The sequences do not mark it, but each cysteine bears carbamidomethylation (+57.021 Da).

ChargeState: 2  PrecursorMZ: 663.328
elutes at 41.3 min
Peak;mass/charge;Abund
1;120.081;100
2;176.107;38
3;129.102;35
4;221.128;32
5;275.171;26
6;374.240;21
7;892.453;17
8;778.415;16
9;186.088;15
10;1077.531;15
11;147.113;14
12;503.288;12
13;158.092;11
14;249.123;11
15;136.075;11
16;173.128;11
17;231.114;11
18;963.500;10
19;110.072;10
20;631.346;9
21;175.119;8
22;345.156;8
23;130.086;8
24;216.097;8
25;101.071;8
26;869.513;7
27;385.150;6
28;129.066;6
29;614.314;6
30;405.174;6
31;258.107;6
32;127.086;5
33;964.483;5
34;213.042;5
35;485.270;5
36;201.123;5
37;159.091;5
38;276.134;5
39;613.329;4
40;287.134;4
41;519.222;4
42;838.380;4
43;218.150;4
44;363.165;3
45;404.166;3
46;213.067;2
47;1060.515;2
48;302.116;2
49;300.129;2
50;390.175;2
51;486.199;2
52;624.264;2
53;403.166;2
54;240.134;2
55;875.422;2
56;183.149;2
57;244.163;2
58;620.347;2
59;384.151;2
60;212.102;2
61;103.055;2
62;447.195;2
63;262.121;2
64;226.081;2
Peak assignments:
imm. Q: 101.071
imm. F: 120.081
GA internal: 129.066
y1-H2O: 129.102
y1-NH3: 130.086
y1: 147.113
NA-CO internal: 158.092
NA internal: 186.088
y2-NH3: 201.123
TN internal: 216.097
y2: 218.150
a2: 221.128
b2-H2O: 231.114
b2: 249.123
QE internal: 258.107
NF internal: 262.121
y3: 275.171
FQ internal: 276.134
TNA internal: 287.134
NAN internal: 300.129
b3-H2O: 345.156
b3: 363.165
y4: 374.240
NFQ internal: 390.175
y5-H2O: 485.270
y5: 503.288
NFQE internal: 519.222
y6-H2O: 613.329
y6-NH3: 614.314
y6: 631.346
y7: 778.415
y8-NH3: 875.422
y8: 892.453
y9: 963.500
y10-NH3: 1060.515
y10: 1077.531
Best candidate: FTNANFQEVGAK - 99%
Theoretical neutral mass: 1324.6412 Da; Bond coverage: 10 of 11; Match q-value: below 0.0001

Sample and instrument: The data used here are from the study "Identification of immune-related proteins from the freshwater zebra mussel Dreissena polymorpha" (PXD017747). Sample: Dreissena polymorpha. Cleavage enzyme: trypsin. The data come from Q Exactive HF.